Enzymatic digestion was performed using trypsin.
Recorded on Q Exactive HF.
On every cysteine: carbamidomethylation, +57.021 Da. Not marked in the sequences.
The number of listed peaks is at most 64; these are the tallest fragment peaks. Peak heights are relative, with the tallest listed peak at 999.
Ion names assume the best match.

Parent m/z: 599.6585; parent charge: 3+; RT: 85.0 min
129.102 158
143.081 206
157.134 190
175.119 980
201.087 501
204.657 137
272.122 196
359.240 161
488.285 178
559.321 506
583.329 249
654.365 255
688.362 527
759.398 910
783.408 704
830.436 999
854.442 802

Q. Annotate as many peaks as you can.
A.
mz,ion
175.119,y1
359.240,y3
488.285,y4
559.321,y5
688.362,y6
759.398,y7
830.436,y8
583.329,b6
654.365,b7
783.408,b8
854.442,b9
143.081,internal-AA
201.087,internal-AE
272.122,internal-AAE

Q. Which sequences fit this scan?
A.
1. LRGNAAAEAIAAEAEALR [confident]